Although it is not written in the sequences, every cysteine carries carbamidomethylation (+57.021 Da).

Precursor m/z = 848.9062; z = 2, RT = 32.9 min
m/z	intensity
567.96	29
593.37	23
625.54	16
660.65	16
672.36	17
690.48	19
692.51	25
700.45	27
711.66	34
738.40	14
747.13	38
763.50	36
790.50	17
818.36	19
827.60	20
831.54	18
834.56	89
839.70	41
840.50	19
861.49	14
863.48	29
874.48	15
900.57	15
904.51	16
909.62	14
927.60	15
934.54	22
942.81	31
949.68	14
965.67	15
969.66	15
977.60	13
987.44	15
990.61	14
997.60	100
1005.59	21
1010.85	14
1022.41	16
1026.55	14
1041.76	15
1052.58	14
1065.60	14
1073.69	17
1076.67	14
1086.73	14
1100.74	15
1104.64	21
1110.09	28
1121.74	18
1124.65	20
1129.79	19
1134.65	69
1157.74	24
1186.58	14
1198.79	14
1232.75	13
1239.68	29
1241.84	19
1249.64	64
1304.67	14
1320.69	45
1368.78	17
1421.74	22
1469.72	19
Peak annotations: 593.37 -> y5; 692.51 -> y6 +V; 763.50 -> y7 +A; 834.56 -> y8 +A; 997.60 -> y9 +Y; 1134.65 -> y10 +H; 567.96 -> y10 2+; 1249.64 -> y11 +D; 625.54 -> y11 2+; 1320.69 -> y12 +A; 1421.74 -> y13 +T; 711.66 -> y13 2+; 747.13 -> y14 2+ +A; 700.45 -> b7; 863.48 -> b8 +Y; 934.54 -> b9 +A; 1005.59 -> b10 +A; 1104.64 -> b11 +V; 1304.67 -> b13 +AE; 987.44 -> b10-H2O; 672.36 -> a7; 839.70 -> precursor-H2O 2+
Top candidate: GFATADHYAAVAEAFR
ID confidence: 0.99
Mass error: -1.6 ppm
Matched intensity: 53%
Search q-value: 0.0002
Order not shown by the fragments: G1-F2, A12-E13, A14-R16

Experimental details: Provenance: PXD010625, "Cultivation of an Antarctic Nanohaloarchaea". Sample details: run type: fraction series; organism: Candidatus Nanohaloarchaeum antarcticus with Halorubrum lacusprofundi (enrichment co-culture); material: cells (whole cell protein extract); extract: SDS-PAGE gel slice, in-gel trypsin digest; fraction: gel slice below 52 kDa. The protease here was trypsin. Mass spectrometer: Orbitrap Fusion Lumos. Fragments were measured at unit resolution, so match them within 0.5 m/z.